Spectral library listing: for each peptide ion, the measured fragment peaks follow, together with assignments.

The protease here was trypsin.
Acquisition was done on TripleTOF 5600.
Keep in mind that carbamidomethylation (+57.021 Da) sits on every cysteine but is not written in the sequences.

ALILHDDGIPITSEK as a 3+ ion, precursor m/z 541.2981
110.071	17	Imm-H
120.081	6	?
129.103	7	y1-H2O
130.087	5	y1-NH3
135.068	9	?
145.049	8	?
157.133	13	a2
163.060	18	?
171.076	4	?
175.124	6	?
183.152	17	?
185.131	11	b2
189.080	4	?
211.142	5	?
217.071	9	?
225.192	4	?
235.081	6	?
240.131	4	?
251.152	5	internal LH
253.097	11	?
258.142	11	y2-H2O
274.190	4	?
276.152	6	y2
298.214	13	b3
312.187	8	?
324.132	4	?
337.692	42	y6++
363.189	13	y3
368.113	4	?
425.142	8	internal HDDG
446.227	5	y4-H2O
460.765	8	?
464.237	34	y4
489.238	4	?
510.241	12	?
528.271	5	internal PITSE
538.222	10	?
577.324	14	y5
578.307	5	?
606.304	7	y11++
609.282	5	?
651.307	9	?
668.332	5	?
674.374	100	y6
719.888	2	?
722.349	9	?
736.409	3	?
764.396	6	?
778.408	8	b7
792.383	3	?
808.452	3	?
835.431	72	b8
844.475	3	y8
877.490	4	?
892.895	2	?
897.388	2	?
906.439	3	?
920.527	15	a9
927.458	2	?
947.397	2	?
948.516	35	b9
970.377	2	?
1074.521	3	y10
1437.760	8	y13
Est. probability: 0.99